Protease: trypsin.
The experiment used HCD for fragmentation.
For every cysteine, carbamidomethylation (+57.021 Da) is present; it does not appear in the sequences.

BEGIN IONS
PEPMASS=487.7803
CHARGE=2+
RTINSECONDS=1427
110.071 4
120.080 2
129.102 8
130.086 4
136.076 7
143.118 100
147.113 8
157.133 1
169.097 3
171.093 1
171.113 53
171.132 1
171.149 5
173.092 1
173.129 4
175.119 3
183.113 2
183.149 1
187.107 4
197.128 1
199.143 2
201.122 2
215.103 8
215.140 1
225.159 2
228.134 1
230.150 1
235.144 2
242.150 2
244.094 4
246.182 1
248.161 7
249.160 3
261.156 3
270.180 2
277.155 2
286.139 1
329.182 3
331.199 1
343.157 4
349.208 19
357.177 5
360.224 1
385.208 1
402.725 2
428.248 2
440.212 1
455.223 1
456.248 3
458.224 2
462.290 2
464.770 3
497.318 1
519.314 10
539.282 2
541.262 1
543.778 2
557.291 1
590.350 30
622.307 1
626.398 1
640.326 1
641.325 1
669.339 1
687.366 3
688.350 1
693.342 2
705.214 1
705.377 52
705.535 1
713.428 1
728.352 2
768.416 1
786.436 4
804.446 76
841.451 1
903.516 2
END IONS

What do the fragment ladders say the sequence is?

The precursor ion at m/z 487.7803 carries charge 2+, so its neutral mass is 973.546 Da.

y-ion series, C-terminus onward, starting at 19.018 (water plus a proton):
y1 147.113: +128.095 = K
y2 248.161: +101.048 = T
y3 349.208: +101.047 = T
y4 462.290: +113.082 = L/I
y5 519.314: +57.024 = G
y6 590.350: +71.036 = A
y7 705.377: +115.027 = D
y8 804.446: +99.069 = V
y9 903.516: +99.070 = V
Delta mass, final y ion to intact peptide (MH+): 71.04 = A

b-ion series, N-terminus onward, starting at 1.007 (a proton):
b2 171.113: +170.106 = a mass that would fit A + V, or G + L/I
b3 270.180: +99.067 = V
b4 385.208: +115.028 = D
b5 456.248: +71.040 = A

The sequence assigned to this spectrum is AVVDAGITTK, and its computed mass is 973.544 Da. The steps do not tell L from I, so the letters chosen there are not shown by the ladders.

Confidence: 99%
Peak labels: y1 147.113 | y2 248.161 | y3 349.208 | y4 462.290 | y5 519.314 | y6 590.350 | y7 705.377 | y8 804.446 | y8^2+ 402.725 | y9 903.516 | b2 171.113 | b3 270.180 | b4 385.208 | b5 456.248 | y1-H2O 129.102 | y1-NH3 130.086 | y2-H2O 230.150 | y3-H2O 331.199 | y7-H2O 687.366 | y7-NH3 688.350 | y8-H2O 786.436 | a2 143.118 | a5 428.248 | VV-CO internal 171.149 | VD-CO internal 187.107 | IT-H2O internal 197.128 | VV internal 199.143 | VD internal 215.103 | IT internal 215.140 | AGI internal 242.150 | DAG internal 244.094 | VDA internal 286.139 | DAGI internal 357.177